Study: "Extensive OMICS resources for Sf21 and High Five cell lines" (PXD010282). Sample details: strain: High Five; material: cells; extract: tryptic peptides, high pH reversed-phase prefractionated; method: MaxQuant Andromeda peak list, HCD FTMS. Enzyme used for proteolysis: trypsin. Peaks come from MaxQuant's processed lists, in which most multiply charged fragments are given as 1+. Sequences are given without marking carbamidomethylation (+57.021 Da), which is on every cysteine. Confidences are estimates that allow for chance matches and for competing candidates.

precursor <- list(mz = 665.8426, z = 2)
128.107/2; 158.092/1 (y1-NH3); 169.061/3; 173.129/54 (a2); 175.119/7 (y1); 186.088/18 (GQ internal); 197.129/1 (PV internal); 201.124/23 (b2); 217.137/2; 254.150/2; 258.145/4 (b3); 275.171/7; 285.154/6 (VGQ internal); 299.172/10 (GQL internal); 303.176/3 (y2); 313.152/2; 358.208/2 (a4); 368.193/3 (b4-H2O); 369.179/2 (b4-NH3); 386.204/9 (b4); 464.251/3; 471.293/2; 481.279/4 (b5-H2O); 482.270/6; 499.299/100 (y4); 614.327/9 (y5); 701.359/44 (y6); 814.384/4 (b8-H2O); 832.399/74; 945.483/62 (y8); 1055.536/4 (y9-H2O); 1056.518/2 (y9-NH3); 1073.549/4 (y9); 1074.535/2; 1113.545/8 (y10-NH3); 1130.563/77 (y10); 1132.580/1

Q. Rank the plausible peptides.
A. {"TVGQLMSDPVQR": "99%"}

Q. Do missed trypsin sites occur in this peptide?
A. None were missed.

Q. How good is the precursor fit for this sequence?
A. m/z (calc) = 665.8428; error = -0.3 ppm.